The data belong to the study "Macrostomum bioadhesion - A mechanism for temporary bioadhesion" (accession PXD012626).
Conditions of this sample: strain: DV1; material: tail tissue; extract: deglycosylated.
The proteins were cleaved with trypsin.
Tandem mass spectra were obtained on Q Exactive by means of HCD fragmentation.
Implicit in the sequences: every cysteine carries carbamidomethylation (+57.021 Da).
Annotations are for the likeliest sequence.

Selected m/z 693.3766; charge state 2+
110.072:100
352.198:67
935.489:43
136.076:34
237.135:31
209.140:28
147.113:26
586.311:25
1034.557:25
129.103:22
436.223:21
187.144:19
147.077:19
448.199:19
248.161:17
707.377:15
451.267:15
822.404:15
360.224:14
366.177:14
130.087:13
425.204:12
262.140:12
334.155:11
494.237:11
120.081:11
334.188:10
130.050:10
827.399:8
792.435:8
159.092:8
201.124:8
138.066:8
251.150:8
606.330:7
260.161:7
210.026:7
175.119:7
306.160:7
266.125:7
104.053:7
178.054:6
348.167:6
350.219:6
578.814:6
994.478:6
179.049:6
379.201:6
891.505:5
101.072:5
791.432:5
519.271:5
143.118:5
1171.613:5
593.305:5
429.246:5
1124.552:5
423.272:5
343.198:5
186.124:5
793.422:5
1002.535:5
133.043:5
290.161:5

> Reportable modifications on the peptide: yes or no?
Nope.

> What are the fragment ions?
immonium M at 104.053; immonium H at 110.072; y1-H2O at 129.103; y1-NH3 at 130.087; y1 at 147.113; a2 at 187.144; HV-CO internal at 209.140; HV internal at 237.135; y2 at 248.161; LH internal at 251.150; b3-H2O at 334.188; LHV internal at 350.219; b3 at 352.198; y3 at 379.201; a4 at 423.272; y4 at 436.223; b4 at 451.267; y11++ at 586.311; y6 at 606.330; y7 at 707.377; y8 at 822.404; y9 at 935.489; y10 at 1034.557; y11 at 1171.613

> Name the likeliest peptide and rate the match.
- TLHVIDTGIGMTK [99%]

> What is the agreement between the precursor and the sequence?
The calculated m/z is 693.3765, so the error is +0.2 ppm.

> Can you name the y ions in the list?
y1, y2, y3, y4, y6, y7, y8, y9, y10 and y11.

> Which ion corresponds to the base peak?
m/z 110.072 = immonium H; the immonium ion of histidine.